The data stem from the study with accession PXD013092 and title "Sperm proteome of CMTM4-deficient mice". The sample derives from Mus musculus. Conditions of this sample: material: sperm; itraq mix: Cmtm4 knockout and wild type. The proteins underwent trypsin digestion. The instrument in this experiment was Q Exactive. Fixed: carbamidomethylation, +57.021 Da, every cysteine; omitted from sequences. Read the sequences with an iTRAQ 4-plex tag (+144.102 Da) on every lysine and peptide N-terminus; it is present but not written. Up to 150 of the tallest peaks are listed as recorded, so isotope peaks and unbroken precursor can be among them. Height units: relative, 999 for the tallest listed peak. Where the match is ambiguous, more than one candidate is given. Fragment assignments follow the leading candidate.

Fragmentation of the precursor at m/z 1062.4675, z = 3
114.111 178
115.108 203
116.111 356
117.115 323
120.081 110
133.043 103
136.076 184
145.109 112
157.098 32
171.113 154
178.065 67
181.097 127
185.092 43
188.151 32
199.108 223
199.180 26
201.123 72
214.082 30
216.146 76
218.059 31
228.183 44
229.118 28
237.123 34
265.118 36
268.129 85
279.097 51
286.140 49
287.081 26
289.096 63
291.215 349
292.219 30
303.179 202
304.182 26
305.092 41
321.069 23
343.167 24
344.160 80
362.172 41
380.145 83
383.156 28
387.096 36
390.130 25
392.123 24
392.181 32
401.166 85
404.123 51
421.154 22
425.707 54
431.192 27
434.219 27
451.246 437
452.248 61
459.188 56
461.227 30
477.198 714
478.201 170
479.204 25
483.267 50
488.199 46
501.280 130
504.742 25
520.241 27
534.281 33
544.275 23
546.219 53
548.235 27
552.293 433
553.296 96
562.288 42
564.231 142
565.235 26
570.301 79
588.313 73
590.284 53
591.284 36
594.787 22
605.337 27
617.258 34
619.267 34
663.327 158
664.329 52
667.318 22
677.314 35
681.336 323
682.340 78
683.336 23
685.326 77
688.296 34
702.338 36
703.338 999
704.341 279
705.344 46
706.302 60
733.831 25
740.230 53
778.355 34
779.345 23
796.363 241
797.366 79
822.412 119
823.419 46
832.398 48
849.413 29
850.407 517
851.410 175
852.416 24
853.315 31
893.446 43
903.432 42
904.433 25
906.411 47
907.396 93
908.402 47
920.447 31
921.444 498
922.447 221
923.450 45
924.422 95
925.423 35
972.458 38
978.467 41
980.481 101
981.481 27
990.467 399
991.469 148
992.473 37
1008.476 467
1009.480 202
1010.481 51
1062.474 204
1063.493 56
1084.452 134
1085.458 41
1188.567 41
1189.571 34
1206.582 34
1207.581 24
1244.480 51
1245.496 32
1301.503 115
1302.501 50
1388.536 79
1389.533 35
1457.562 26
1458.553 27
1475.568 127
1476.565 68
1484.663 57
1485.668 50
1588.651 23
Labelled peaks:
| m/z | ion |
|---|---|
| 291.22 | y1 +K |
| 451.25 | y2 +C |
| 552.29 | y3 +T |
| 681.34 | y4 +E |
| 796.36 | y5 +D |
| 924.42 | y6 +Q |
| 1084.45 | y7 +C |
| 1244.48 | y8 +C |
| 1301.50 | y9 +G |
| 1388.54 | y10 +S |
| 1475.57 | y11 +S |
| 1588.65 | y12 +I |
| 216.15 | b1 +A |
| 303.18 | b2 +S |
| 501.28 | b4 +PT |
| 588.31 | b5 +S |
| 703.34 | b6 +D |
| 850.41 | b7 +F |
| 921.44 | b8 +A |
| 1008.48 | b9 +S |
| 1206.58 | b11 +PT |
| 1484.66 | b13 +YD |
| 434.22 | y2-NH3 |
| 534.28 | y3-H2O |
| 663.33 | y4-H2O |
| 778.36 | y5-H2O |
| 906.41 | y6-H2O |
| 907.40 | y6-NH3 |
| 1457.56 | y11-H2O |
| 1458.55 | y11-NH3 |
| 483.27 | b4-H2O |
| 570.30 | b5-H2O |
| 685.33 | b6-H2O |
| 832.40 | b7-H2O |
| 903.43 | b8-H2O |
| 990.47 | b9-H2O |
| 1188.57 | b11-H2O |
| 188.15 | a1 |
| 822.41 | a7 |
| 893.45 | a8 |
| 980.48 | a9 |
| 1062.47 | prec+++ |
| 157.10 | internal SP-CO |
| 171.11 | internal PT-CO |
| 181.10 | internal PT-H2O |
| 185.09 | internal SP |
| 199.11 | internal PT |
| 201.12 | internal IS |
| 218.06 | internal GC |
| 229.12 | internal DL |
| 237.12 | internal TY-CO |
| 265.12 | internal TY |
| 268.13 | internal SPT-H2O |
| 279.10 | internal YD |
| 286.14 | internal SPT |
| 287.08 | internal SGC-H2O |
| 289.10 | internal CQ |
| 305.09 | internal SGC |
| 321.07 | internal CC |
| 344.16 | internal PTY-H2O |
| 362.17 | internal PTY |
| 380.15 | internal TYD |
| 392.12 | internal SSGC |
| 392.18 | internal YDL |
| 401.17 | internal PTSD |
| 404.12 | internal CQD |
| 477.20 | internal PTYD |
| 548.24 | internal PTSDF |
| 590.28 | internal PTYDL |
| 120.08 | immonium F |
| 133.04 | immonium C(cam) |
| 136.08 | immonium Y |
| 145.11 | whole tag |
| 114.11 | tag reporter |
| 115.11 | tag reporter |
| 116.11 | tag reporter |
| 117.12 | tag reporter |
| 292.22 | y1 13C |
| 304.18 | b2 13C |
| 452.25 | y2 13C |
| 478.20 | internal PTYD 13C |
| 479.20 | internal PTYD 13C2 |
| 553.30 | y3 13C |
| 591.28 | internal PTYDL 13C |
| 664.33 | y4-H2O 13C |
| 682.34 | y4 13C |
| 704.34 | b6 13C |
| 705.34 | b6 13C2 |
| 797.37 | y5 13C |
| 823.42 | a7 13C |
| 851.41 | b7 13C |
| 852.42 | b7 13C2 |
| 904.43 | b8-H2O 13C |
| 908.40 | y6-NH3 13C |
| 922.45 | b8 13C |
| 923.45 | b8 13C2 |
| 925.42 | y6 13C |
| 981.48 | a9 13C |
| 991.47 | b9-H2O 13C |
| 992.47 | b9-H2O 13C2 |
| 1009.48 | b9 13C |
| 1010.48 | b9 13C2 |
| 1085.46 | y7 13C |
| 1189.57 | b11-H2O 13C |
| 1207.58 | b11 13C |
| 1302.50 | y9 13C |
| 1389.53 | y10 13C |
| 1476.57 | y11 13C |
| 1485.67 | b13 13C |
Likeliest peptide: ASPTSDFASPTYDLISSGCCQDETCK
Assignment confidence: 0.99
Mods: only the fixed ones
Bonds covered: 22 of 25
Protein's organism: Mus musculus
Measured neutral mass: 3184.381 Da
Residues whose order the peaks leave open: P3-T4, P10-T11, Y12-D13